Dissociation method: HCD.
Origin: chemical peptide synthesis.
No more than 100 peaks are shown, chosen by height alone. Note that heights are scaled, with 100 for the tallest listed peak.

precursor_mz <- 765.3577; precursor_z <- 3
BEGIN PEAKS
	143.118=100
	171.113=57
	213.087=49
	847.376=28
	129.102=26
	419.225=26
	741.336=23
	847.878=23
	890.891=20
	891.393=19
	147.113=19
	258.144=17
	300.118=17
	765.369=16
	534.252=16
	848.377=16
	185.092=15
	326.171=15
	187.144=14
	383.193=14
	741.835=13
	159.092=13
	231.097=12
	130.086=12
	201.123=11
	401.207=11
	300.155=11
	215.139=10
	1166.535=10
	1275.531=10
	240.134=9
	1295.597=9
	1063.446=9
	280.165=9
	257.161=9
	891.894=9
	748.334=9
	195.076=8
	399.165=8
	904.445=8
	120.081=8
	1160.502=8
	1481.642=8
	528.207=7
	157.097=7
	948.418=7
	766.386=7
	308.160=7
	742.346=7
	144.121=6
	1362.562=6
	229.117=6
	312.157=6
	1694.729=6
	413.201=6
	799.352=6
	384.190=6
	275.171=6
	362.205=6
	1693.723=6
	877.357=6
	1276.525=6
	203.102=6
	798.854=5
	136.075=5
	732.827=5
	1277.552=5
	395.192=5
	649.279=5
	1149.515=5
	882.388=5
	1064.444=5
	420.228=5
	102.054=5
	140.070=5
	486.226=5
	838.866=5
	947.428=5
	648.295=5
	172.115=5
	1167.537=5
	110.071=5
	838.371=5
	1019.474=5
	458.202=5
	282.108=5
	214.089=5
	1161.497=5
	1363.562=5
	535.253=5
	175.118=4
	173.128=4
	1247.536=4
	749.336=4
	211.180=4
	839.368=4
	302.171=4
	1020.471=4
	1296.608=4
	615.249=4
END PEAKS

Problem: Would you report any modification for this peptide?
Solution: No modification to report.

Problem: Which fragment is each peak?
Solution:
| m/z | ion |
|---|---|
| 147.113 | y1 +K |
| 275.171 | y2 +Q |
| 362.205 | y3 +S |
| 419.225 | y4 +G |
| 534.252 | y5 +D |
| 649.279 | y6 +D |
| 748.334 | y7 +V |
| 904.445 | y8 +R |
| 1019.474 | y9 +D |
| 1166.535 | y10 +F |
| 1295.597 | y11 +E |
| 648.295 | y11 2+ |
| 1481.642 | y12 +W |
| 741.336 | y12 2+ |
| 798.854 | y13 2+ +D |
| 1693.723 | y14 +P |
| 847.376 | y14 2+ |
| 890.891 | y15 2+ +S |
| 947.428 | y16 2+ +L |
| 171.113 | b2 +AV |
| 300.155 | b3 +E |
| 401.207 | b4 +T |
| 129.102 | y1-H2O |
| 130.086 | y1-NH3 |
| 257.161 | y2-H2O |
| 258.144 | y2-NH3 |
| 1149.515 | y10-NH3 |
| 1277.552 | y11-H2O |
| 732.827 | y12-NH3 2+ |
| 838.371 | y14-H2O 2+ |
| 882.388 | y15-NH3 2+ |
| 383.193 | b4-H2O |
| 143.118 | a2 |
| 157.097 | internal SP-CO |
| 173.128 | internal LS-CO |
| 185.092 | internal SP |
| 187.144 | internal TL-CO |
| 201.123 | internal LS |
| 203.102 | internal ET-CO |
| 213.087 | internal PD |
| 215.139 | internal TL |
| 229.117 | internal VE |
| 231.097 | internal ET |
| 282.108 | internal SPD-H2O |
| 300.118 | internal SPD |
| 302.171 | internal TLS |
| 399.165 | internal PDW |
| 413.201 | internal LSPD |
| 528.207 | internal PDWE |
| 102.054 | immonium E |
| 120.081 | immonium F |
| 159.092 | immonium W |
| 144.121 | a2 13C |
| 172.115 | b2 13C |
| 214.089 | internal PD 13C |
| 420.228 | y4 13C |
| 535.253 | y5 13C |
| 741.835 | y12 2+ 13C |
| 749.336 | y7 13C |
| 799.352 | y13 2+ 13C |
| 838.866 | y14-H2O 2+ 13C |
| 839.368 | y14-H2O 2+ 13C2 |
| 847.878 | y14 2+ 13C |
| 848.377 | y14 2+ 13C2 |
| 891.393 | y15 2+ 13C |
| 891.894 | y15 2+ 13C2 |
| 1020.471 | y9 13C |
| 1167.537 | y10 13C |
| 1296.608 | y11 13C |
| 1694.729 | y14 13C |

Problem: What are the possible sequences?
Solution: AVETLSPDWEFDRVDDGSQK
How sure: 0.99

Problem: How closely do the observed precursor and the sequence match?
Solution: With a calculated m/z of 765.3572, the error comes to +0.6 ppm.